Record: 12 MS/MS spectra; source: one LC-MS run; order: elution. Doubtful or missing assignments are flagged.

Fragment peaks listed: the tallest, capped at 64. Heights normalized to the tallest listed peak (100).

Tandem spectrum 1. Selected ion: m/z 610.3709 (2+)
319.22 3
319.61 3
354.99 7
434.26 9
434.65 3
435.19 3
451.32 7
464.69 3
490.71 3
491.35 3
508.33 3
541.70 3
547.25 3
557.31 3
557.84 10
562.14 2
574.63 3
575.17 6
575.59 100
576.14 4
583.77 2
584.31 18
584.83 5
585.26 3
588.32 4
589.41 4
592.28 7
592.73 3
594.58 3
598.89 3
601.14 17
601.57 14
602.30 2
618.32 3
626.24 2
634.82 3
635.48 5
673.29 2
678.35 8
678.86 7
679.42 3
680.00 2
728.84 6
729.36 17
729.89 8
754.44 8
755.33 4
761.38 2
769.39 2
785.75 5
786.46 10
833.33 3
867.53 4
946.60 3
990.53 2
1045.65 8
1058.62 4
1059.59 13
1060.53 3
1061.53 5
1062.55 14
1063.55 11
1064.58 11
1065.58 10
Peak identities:
| m/z | ion |
|---|---|
| 434.26 | b1 |
| 547.25 | b2 |
| 584.31 | y6-18 |
| 601.14 | prec-18(2+) |
| 618.32 | b3 |
| 786.46 | y8 |
| 833.33 | b6 |
| 946.60 | b7 |
| 1045.65 | b8 |
Putative peptide: (tmtpro)-ELAGGTLVR
Probability correct: 0.80
Observed mass: 1218.727 Da

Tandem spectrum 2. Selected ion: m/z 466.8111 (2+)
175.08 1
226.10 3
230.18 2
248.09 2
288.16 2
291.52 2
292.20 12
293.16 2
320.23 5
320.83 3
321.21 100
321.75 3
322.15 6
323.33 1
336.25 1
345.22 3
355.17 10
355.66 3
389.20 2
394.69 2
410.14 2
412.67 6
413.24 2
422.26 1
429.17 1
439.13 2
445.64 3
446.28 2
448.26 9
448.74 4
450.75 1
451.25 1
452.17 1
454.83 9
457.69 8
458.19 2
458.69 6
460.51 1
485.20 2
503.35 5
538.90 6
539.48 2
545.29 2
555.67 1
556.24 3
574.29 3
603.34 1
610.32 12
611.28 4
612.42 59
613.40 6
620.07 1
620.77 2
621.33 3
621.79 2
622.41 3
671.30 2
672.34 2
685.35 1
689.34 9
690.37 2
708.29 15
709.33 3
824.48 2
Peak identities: none
Putative peptide: no peptide assigned
Observed mass: 931.608 Da

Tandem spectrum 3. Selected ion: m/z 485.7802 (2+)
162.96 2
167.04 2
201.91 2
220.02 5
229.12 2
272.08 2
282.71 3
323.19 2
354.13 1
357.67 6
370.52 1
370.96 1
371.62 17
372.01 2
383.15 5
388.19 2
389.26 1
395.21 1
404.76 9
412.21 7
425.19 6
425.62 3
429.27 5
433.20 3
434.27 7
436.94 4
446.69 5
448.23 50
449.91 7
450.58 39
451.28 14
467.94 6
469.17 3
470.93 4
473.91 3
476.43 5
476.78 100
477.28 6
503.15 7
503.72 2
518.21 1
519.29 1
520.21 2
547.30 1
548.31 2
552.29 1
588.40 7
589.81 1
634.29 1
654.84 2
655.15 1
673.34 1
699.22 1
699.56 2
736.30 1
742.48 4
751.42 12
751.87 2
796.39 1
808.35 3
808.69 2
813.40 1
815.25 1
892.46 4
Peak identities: none
Putative peptide: none found
Observed mass: 969.546 Da

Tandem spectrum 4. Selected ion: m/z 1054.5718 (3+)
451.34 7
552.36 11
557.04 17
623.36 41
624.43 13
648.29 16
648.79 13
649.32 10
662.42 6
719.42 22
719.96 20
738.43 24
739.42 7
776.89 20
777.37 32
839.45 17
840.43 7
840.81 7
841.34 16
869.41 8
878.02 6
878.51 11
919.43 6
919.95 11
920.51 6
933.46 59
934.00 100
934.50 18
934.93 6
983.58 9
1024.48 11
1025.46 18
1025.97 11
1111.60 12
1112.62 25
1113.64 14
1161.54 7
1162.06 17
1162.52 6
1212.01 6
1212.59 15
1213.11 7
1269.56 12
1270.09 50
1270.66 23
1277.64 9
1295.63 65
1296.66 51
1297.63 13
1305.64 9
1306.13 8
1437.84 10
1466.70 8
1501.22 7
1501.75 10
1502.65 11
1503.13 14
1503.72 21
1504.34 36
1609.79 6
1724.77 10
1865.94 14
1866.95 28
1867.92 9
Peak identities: none
Putative peptide: none found
Observed mass: 3160.694 Da

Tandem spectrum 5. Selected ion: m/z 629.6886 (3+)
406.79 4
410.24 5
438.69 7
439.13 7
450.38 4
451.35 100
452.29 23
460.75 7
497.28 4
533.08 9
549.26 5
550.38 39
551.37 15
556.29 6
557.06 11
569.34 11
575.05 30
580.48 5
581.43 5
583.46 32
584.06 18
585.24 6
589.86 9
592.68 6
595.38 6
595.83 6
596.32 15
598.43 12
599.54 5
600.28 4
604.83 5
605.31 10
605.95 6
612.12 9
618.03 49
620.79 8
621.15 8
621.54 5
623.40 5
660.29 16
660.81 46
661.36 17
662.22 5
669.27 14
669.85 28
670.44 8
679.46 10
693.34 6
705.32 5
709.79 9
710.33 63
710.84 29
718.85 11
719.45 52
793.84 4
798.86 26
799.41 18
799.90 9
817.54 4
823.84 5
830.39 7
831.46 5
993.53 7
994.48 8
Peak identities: none
Putative peptide: unassigned
Observed mass: 1886.044 Da

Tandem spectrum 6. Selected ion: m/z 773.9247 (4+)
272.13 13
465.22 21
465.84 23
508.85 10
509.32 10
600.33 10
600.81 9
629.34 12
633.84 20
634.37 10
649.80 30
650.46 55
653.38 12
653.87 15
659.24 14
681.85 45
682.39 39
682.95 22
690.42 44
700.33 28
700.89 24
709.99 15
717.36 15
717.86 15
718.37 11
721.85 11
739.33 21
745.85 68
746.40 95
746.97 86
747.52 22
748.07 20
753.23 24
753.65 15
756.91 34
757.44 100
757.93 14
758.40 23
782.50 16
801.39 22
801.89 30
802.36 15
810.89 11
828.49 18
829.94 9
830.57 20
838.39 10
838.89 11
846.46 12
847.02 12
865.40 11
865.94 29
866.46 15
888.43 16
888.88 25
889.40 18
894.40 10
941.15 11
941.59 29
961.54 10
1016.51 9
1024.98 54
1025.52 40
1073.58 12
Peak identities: none
Putative peptide: none found
Observed mass: 3091.670 Da

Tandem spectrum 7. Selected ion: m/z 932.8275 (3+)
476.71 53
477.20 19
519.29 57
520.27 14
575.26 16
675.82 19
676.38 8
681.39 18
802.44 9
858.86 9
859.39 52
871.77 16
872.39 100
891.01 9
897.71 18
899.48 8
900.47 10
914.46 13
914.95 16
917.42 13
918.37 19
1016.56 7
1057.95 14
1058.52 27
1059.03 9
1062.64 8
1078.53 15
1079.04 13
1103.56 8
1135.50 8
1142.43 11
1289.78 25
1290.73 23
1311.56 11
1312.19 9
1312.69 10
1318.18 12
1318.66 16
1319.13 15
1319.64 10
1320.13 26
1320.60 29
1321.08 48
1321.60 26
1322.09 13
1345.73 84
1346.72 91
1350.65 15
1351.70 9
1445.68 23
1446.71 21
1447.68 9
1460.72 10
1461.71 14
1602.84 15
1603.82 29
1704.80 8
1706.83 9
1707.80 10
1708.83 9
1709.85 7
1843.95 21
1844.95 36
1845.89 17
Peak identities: none
Putative peptide: unassigned
Observed mass: 2795.461 Da

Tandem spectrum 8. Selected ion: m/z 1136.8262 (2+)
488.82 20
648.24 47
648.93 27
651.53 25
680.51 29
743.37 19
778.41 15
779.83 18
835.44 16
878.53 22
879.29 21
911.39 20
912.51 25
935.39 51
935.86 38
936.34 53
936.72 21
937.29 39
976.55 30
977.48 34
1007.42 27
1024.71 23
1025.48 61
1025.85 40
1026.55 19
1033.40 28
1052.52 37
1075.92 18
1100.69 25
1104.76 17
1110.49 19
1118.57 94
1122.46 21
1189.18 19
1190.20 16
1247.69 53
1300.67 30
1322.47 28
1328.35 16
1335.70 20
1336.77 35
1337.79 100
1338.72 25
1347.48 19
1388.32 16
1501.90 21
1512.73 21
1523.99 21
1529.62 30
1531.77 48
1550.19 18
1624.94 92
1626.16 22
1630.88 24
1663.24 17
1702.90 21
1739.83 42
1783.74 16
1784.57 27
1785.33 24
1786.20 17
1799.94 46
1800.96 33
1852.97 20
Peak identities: none
Putative peptide: not identified
Observed mass: 2271.638 Da

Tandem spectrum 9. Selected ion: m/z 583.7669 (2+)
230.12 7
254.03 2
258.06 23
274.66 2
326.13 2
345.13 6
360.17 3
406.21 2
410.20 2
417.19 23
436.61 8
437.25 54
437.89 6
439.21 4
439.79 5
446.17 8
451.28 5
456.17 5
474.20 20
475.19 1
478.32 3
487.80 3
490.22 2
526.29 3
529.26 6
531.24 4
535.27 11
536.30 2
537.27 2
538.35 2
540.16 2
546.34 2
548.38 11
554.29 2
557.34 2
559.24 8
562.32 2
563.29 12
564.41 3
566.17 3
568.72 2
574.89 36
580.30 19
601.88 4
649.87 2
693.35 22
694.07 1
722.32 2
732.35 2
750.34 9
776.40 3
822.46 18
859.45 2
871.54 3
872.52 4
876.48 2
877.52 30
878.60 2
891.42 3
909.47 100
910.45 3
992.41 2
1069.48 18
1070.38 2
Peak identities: none
Putative peptide: unidentified
Observed mass: 1165.519 Da

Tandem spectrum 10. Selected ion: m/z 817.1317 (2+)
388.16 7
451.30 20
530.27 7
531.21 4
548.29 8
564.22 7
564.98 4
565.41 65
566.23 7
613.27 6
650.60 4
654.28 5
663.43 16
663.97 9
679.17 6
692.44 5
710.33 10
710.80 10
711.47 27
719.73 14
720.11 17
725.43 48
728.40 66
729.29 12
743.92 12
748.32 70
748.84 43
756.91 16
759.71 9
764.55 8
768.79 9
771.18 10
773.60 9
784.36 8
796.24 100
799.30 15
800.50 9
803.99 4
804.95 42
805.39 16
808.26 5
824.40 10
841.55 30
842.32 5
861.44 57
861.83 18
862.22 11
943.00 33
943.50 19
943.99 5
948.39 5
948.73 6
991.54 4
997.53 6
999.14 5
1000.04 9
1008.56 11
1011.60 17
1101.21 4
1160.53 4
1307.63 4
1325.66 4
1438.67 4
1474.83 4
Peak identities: none
Putative peptide: unknown
Observed mass: 1632.249 Da

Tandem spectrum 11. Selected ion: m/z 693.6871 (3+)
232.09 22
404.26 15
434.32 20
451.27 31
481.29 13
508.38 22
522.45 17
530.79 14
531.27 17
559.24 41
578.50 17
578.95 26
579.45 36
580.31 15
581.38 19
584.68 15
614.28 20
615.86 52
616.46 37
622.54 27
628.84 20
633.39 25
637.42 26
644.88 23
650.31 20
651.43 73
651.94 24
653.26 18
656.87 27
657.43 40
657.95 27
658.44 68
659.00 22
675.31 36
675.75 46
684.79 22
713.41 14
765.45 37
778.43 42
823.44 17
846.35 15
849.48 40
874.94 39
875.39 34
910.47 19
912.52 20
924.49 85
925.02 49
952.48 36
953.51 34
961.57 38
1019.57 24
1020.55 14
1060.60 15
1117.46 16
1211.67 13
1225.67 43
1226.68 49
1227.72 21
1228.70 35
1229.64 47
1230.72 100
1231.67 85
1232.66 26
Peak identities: none
Putative peptide: no confident match
Observed mass: 2078.039 Da

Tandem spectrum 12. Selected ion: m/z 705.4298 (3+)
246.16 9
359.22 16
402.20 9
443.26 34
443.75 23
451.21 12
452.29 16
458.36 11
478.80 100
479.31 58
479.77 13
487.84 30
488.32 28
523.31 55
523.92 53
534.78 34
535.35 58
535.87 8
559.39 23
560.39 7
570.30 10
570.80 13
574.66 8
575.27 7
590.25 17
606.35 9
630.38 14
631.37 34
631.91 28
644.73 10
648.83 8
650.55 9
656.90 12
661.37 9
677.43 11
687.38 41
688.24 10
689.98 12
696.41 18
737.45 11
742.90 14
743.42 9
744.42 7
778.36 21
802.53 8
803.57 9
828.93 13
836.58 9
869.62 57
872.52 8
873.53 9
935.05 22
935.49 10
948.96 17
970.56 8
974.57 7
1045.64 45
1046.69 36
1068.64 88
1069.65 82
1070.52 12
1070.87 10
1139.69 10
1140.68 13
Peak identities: none
Putative peptide: no confident match
Observed mass: 2113.268 Da

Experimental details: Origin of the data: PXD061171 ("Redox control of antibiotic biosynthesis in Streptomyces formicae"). Biological source: Streptomyces formicae. The sample: material: whole-cell biomass; medium: SFM agar; time: 5 days growth. Peptides were generated by digestion with trypsin. Mass spectrometer: Orbitrap Eclipse. Fragmentation method: CID. Fragment tolerance: 0.5 m/z.